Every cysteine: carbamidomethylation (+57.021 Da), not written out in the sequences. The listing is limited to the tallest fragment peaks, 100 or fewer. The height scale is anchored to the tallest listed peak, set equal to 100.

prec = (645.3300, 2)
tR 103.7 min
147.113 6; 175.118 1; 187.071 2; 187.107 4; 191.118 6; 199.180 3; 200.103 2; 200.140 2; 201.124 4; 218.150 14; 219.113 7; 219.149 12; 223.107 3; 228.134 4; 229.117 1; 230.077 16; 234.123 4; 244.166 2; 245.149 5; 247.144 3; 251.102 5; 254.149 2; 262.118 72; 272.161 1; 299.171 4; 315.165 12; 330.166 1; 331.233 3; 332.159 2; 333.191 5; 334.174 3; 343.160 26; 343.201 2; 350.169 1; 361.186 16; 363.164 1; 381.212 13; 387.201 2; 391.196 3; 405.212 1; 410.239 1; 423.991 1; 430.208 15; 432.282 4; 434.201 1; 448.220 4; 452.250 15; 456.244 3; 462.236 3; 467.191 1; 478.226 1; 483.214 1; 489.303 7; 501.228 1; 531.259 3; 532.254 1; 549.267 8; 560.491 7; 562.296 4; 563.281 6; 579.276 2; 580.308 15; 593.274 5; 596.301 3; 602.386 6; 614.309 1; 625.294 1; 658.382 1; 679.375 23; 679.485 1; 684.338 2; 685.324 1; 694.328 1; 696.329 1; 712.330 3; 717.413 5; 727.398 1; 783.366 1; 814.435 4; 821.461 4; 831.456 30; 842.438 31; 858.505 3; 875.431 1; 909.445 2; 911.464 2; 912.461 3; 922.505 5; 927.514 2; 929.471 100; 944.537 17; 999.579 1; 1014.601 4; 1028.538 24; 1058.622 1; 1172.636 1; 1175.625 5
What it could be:
1. (+43.01)-AFVSYVQAYAK (0.99)
Mods: carbamylation on the N-terminus; Formula: C61H88N14O17; Monoisotopic mass: 1288.6452 Da; Mass error: +0.2 ppm; Bond coverage: 9 of 10; Protein match: ATP-dependent RNA helicase DDX55 (DDX55, Q8NHQ9); Protein positions: 424-434; Organism: Homo sapiens; Observed mass: 1288.645 Da
Marked peaks:
* 147.113 = y1
* 218.150 = y2
* 381.212 = y3
* 452.250 = y4
* 580.308 = y5
* 679.375 = y6
* 842.438 = y7
* 929.471 = y8
* 1028.538 = y9
* 262.118 = b2
* 361.186 = b3
* 448.220 = b4
* 909.445 = b8
* 200.140 = y2-H2O
* 201.124 = y2-NH3
* 563.281 = y5-NH3
* 911.464 = y8-H2O
* 430.208 = b4-H2O
* 593.274 = b5-H2O
* 234.123 = a2
* 333.191 = a3
* 187.107 = int. VS
* 200.103 = int. QA
* 219.149 = int. FV-CO
* 223.107 = int. SY-CO
* 228.134 = int. VQ
* 247.144 = int. FV
* 251.102 = int. SY
* 299.171 = int. VQA
* 332.159 = int. VSY-H2O
* 334.174 = int. FVS
* 350.169 = int. VSY
* 363.164 = int. QAY
* 391.196 = int. YVQ
* 434.201 = int. QAYA
* 462.236 = int. YVQA
* 478.226 = int. SYVQ

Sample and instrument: The sample comes from Homo sapiens. Sample details: strain: NB4; material: cells; medium: RPMI-1640; method: label-free nanoLC-MS/MS, Q Exactive, Top10 HCD. Enzyme used for proteolysis: trypsin. Ion dissociation was performed by HCD.